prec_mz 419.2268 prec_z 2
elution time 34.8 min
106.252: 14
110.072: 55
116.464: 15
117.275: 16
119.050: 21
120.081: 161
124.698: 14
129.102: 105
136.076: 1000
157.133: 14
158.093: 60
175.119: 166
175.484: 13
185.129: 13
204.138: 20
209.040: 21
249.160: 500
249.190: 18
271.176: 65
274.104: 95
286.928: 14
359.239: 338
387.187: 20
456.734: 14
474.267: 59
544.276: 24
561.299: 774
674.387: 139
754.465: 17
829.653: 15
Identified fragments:
  175.119 y1 +R
  359.239 y3 +AL
  474.267 y4 +D
  561.299 y5 +S
  674.387 y6 +I
  158.093 y1-NH3
  271.176 y2-NH3
  544.276 y5-NH3
  249.160 a2
  157.133 internal AL-CO
  185.129 internal AL
  274.104 internal SDA
  387.187 internal ISDA
  136.076 Y immonium
Peptide candidates:
#1 YISDALR: 0.98
Modified residues: none
Monoisotopic mass: 836.4392 Da
Precursor mass error: -0.2 ppm
Backbone bonds with an ion: 5 of 6
Neutral mass: 836.439 Da
Order not shown by the fragments: A5-L6

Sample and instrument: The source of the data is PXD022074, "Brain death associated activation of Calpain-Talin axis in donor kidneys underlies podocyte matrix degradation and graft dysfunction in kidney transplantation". Derived from Homo sapiens. Recorded for this sample: run type: fraction series; material: kidney cortex biopsy, pooled; fraction: gel slice 01. Cleavage enzyme: trypsin. Instrument used: Q Exactive HF.